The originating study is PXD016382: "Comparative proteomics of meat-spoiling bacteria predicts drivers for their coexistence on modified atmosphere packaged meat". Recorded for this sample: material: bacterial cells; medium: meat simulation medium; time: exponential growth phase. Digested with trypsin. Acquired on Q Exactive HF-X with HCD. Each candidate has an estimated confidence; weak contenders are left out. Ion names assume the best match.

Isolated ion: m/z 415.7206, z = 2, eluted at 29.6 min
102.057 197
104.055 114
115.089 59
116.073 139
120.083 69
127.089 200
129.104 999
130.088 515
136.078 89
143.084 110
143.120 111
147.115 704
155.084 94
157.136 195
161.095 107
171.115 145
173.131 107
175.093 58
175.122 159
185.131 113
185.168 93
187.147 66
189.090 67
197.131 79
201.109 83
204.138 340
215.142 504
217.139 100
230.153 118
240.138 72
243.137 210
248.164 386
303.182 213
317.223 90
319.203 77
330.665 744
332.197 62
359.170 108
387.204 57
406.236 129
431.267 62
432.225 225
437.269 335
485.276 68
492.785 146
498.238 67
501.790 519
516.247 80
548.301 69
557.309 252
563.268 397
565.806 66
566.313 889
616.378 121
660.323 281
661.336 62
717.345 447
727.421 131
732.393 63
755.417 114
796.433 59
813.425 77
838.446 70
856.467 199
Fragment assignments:
m/z 330.665: y5++
m/z 717.345: y6
m/z 563.268: y4
m/z 660.323: y5
m/z 432.225: y3
m/z 303.182: y2
m/z 102.057: immonium E
m/z 175.122: y1
m/z 171.115: b2
m/z 104.055: immonium M
m/z 143.120: a2
Likeliest peptide: LGPMEQR 99%
Modified residues: none; Molecular formula: C34H59N11O11S; Calculated monoisotopic mass: 829.4116 Da; Precursor error: +18.1 ppm; Bond coverage: 6 of 6